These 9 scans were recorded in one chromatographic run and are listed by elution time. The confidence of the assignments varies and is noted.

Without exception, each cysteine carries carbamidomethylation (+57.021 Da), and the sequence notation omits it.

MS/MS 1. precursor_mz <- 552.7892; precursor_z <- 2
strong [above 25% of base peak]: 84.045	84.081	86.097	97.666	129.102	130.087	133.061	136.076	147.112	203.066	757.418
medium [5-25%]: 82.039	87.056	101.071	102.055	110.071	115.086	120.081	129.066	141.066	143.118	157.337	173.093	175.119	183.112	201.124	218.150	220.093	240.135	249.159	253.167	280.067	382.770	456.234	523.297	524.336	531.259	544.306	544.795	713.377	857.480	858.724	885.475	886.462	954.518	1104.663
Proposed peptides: unknown

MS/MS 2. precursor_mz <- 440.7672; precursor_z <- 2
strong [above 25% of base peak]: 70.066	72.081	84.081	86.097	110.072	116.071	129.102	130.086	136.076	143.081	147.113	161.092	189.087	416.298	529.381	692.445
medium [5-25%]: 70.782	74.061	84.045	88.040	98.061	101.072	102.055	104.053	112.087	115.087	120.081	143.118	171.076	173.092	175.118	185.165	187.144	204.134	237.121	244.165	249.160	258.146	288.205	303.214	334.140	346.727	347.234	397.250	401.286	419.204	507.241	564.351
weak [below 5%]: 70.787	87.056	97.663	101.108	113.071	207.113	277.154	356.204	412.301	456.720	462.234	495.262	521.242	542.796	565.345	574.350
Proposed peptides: {"STYLKLR": "95%"}
Molecular formula: C40H69N11O11
Precursor mass error: +2.3 ppm
Ions assigned:
74.06,imm T
84.08,imm K-NH3
86.10,imm L/I
101.11,imm K
112.09,imm R-NH3
136.08,imm Y
161.09,a2
171.08,b2-H2O
175.12,y1
189.09,b2
288.21,y2
334.14,b3-H2O
346.73,y5 2+
397.25,y6 2+
416.30,y3
529.38,y4
692.45,y5

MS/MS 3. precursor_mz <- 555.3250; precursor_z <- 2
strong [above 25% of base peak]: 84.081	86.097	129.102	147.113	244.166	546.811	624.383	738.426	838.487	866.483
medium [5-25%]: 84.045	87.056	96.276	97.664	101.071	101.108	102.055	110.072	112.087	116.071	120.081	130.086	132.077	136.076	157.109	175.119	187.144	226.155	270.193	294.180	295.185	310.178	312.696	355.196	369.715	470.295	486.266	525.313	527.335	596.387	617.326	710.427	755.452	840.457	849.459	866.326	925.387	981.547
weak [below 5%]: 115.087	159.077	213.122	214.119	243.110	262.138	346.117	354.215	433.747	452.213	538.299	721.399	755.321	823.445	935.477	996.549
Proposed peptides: {"RLPSAVNQPK": "85%"}
Molecular formula: C48H84N16O14
Precursor mass error: +0.1 ppm
Ions assigned:
84.05,imm Q-NH3
84.08,imm K-NH3
86.10,imm L/I
87.06,imm N
101.07,imm Q
101.11,imm K
112.09,imm R-NH3
129.10,y1-H2O
130.09,y1-NH3
147.11,y1
159.08,int(SA)
214.12,int(VN)
226.16,y2-H2O
243.11,int(NQ)
244.17,y2
270.19,b2
312.70,b6 2+
354.22,y3-H2O
355.20,y3-NH3
369.72,b7 2+
433.75,b8 2+
486.27,y4
525.31,b5
546.81,p-NH3 2+
596.39,a6
624.38,b6
710.43,a7
721.40,b7-NH3
738.43,b7
838.49,a8
840.46,y8
849.46,b8-NH3
866.48,b8

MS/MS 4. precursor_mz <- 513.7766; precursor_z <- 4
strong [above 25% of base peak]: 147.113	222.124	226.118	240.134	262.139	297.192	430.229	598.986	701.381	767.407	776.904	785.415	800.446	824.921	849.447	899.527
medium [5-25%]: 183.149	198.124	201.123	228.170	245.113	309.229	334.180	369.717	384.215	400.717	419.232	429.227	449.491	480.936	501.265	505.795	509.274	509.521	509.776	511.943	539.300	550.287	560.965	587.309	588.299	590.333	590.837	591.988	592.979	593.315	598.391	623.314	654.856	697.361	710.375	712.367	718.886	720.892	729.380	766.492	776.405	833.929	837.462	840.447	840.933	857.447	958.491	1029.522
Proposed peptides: {"EKPQEGRVVATGPGRIDDK": "99%"}
Molecular formula: C86H146N28O30
Precursor mass error: +0.6 ppm
Ions assigned:
147.11,y1
198.12,int(PQ-CO)
226.12,int(PQ)
240.13,b2-H2O
245.11,y2-NH3
262.14,y2
400.72,y7 2+
429.23,y8 2+
449.49,y17 4+
480.94,y14 3+
509.27,p-H2O 4+
509.52,p-NH3 4+
509.78,p-NH3 4+ isotope
598.99,y17 3+
720.89,y14 2+
776.41,y15-H2O 2+
776.90,y15-NH3 2+
785.42,y15 2+
840.45,y16-H2O 2+
840.93,y16-NH3 2+
849.45,y16 2+
857.45,y8
958.49,y9
1029.52,y10

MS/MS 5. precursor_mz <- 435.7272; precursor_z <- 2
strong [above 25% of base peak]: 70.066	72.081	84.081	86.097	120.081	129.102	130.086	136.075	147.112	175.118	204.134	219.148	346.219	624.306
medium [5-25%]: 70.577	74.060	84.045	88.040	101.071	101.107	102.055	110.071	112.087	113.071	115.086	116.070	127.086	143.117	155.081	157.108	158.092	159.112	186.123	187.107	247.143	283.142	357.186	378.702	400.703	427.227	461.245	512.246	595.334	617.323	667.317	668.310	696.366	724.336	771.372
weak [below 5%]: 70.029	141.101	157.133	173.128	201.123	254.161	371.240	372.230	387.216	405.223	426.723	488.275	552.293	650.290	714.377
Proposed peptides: {"RFTFDGK": "65%"}
Ions assigned:
74.06,imm T
84.08,imm K-NH3
88.04,imm D
101.11,imm K
112.09,imm R-NH3
120.08,imm F
129.10,y1-H2O
130.09,y1-NH3
147.11,y1
186.12,y2-H2O
187.11,y2-NH3
204.13,y2
387.22,b3-H2O
405.22,b3
426.72,p-H2O 2+
552.29,b4
650.29,b5-NH3
667.32,b5
724.34,b6

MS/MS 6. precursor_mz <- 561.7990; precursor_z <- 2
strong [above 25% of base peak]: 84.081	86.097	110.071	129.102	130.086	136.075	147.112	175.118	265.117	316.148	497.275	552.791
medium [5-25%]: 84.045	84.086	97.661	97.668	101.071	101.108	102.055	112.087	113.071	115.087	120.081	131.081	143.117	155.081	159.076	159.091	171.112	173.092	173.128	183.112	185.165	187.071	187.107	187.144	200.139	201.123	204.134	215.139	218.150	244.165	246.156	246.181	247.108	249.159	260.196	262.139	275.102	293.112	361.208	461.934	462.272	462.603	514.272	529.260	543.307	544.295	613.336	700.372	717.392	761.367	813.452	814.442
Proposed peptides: {"EYLSVERAR": "80%"}
Ions assigned:
84.05,imm E-H2O
86.10,imm L/I
102.06,a1
112.09,imm R-NH3
136.08,imm Y
175.12,y1
246.16,y2
265.12,a2
275.10,b2-H2O
293.11,b2
316.15,int(SVE)
497.28,y8 2+
514.27,y4-NH3
552.79,p-H2O 2+
613.34,y5-NH3
700.37,y6-NH3
717.39,y6
813.45,y7-NH3

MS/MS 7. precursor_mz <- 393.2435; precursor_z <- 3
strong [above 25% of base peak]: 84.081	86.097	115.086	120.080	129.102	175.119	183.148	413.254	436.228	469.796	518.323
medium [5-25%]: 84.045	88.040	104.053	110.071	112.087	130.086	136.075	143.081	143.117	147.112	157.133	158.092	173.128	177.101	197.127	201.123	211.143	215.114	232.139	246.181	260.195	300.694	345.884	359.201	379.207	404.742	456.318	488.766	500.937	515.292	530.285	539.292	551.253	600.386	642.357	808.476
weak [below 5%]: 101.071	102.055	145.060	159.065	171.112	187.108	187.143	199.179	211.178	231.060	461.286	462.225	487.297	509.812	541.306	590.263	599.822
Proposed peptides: {"AAPLGGPRAVLR": "80%"}
Ions assigned:
86.10,imm L/I
112.09,imm R-NH3
115.09,a2
143.08,b2
143.12,int(LG-CO)
158.09,y1-NH3
171.11,int(LG)
175.12,y1
183.15,int(PL-CO)
211.14,int(PL)
345.88,y10 3+
404.74,y8-NH3 2+
413.25,y8 2+
461.29,y9-NH3 2+
469.80,y9 2+
509.81,y10-NH3 2+
518.32,y10 2+
808.48,y8-NH3

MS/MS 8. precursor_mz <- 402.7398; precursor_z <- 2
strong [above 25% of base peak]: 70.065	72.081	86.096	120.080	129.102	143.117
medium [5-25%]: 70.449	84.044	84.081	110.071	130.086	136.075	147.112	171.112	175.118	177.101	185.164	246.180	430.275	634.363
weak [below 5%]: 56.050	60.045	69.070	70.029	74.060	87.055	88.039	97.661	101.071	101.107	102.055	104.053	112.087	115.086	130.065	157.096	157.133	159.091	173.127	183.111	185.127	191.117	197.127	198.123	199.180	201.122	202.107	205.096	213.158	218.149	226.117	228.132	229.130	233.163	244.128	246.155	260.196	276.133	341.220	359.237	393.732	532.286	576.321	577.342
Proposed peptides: {"GIGLAFAR": "30%"}
Ions assigned:
86.10,imm L/I
112.09,imm R-NH3
120.08,imm F
143.12,a2
157.13,int(LA-CO)
171.11,b2
175.12,y1
185.13,int(LA)
228.13,b3
229.13,y2-NH3
246.16,y2
341.22,b4
393.73,p-H2O 2+
577.34,y5
634.36,y6

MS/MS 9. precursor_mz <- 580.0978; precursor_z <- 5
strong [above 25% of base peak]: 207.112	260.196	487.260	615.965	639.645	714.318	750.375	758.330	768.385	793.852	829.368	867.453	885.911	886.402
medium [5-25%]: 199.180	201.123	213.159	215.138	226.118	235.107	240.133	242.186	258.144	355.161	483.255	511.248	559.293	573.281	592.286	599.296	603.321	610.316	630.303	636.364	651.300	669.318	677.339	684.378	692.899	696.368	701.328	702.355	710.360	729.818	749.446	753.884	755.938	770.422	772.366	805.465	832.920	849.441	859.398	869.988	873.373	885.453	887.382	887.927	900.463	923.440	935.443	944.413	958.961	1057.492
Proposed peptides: {"EKPQEGVVIAAGPGRFDGDDRVPMDIK": "90%"}
Molecular formula: C125H202N36O41S
Precursor mass error: -0.8 ppm
Ions assigned:
213.16,int(VI)
226.12,int(PQ)
240.13,b2-H2O
242.19,y2-H2O
258.14,b2
260.20,y2
355.16,int(PQE)
483.26,b4
487.26,y8 2+
511.25,int(PQEGV)
573.28,y10 2+
592.29,y16 3+
603.32,y5
610.32,int(PQEGVV)
615.97,y17 3+
639.65,y18 3+
651.30,b6-H2O
669.32,b6
677.34,y19 3+
684.38,y6-H2O
710.36,y20 3+
750.38,b7-H2O
768.39,b7
849.44,b8-H2O
867.45,b8
887.93,y16 2+
923.44,y17 2+
958.96,y18 2+

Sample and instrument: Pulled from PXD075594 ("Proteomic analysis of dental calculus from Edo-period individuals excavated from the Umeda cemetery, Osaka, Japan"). Sample conditions: organism: Homo sapiens; material: dental calculus (archaeological). The protease here was trypsin. The measurements used Q Exactive Plus as the mass spectrometer and HCD for fragmentation.